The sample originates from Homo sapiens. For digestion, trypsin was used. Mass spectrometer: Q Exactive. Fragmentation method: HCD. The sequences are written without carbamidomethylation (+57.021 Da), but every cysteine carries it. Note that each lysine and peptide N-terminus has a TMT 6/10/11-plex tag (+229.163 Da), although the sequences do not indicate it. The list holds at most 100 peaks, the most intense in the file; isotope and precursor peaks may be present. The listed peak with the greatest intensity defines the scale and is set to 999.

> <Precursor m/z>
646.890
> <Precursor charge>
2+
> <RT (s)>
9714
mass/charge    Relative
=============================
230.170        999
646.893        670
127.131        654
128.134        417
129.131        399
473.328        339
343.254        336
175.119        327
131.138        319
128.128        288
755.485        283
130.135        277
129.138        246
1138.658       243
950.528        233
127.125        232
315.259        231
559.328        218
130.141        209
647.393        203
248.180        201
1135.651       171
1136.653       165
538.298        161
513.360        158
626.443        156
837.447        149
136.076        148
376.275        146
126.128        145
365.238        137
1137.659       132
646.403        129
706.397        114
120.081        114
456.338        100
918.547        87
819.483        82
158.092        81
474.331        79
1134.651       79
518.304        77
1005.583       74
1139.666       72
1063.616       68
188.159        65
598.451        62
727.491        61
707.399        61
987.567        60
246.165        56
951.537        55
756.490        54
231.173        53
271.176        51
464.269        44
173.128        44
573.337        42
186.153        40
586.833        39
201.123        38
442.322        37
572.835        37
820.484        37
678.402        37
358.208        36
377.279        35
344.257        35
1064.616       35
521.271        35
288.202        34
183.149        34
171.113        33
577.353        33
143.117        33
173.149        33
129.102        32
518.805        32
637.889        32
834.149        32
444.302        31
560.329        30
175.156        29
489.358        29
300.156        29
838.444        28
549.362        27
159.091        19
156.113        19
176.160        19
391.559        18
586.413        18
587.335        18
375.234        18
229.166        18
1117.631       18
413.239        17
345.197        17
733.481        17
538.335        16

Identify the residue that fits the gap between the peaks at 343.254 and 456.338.
Gap of 113.084 observed, consistent with residue mass 113.084 for leucine or isoleucine (L/I).

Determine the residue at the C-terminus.
R, arginine.

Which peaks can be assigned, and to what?
y1	175.12
y2	288.20
y3	375.23
y4	538.30
y7	837.45
y8	950.53
b1	343.25
b2	456.34
b3	513.36
b4	626.44
b5	755.49
b6	918.55
b7	1005.58
y1-NH3	158.09
y2-NH3	271.18
y3-NH3	358.21
y4-NH3	521.27
b7-H2O	987.57
a1	315.26
a4	598.45
a5	727.49
precursor-H2O^2	637.89
precursor^2	646.89
internal GLE	300.16
internal LGLE	413.24
immonium Y	136.08
tag ion	230.17
tag reporter	126.13
tag reporter	127.13
tag reporter	127.13
tag reporter	128.13
tag reporter	128.13
tag reporter	129.13
tag reporter	129.14
tag reporter	130.14
tag reporter	130.14
tag reporter	131.14
tag ion M+1	231.17
b1 M+1	344.26
precursor^2 M+1	647.39
b5 M+1	756.49
y7 M+1	838.44
y8 M+1	951.54

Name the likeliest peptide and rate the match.
- ILGLEYSLR: 99%

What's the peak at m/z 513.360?
For m/z 513.360, the assignment is b3: the first 3 residues (ILG), charge 1+.

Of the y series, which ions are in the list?
y1, y2, y3, y4, y7 and y8.

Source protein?
3'-5' exoribonuclease HELZ2 (HELZ2, Q9BYK8), residues 1546 to 1554.

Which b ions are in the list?
b1, b2, b3, b4, b5, b6 and b7.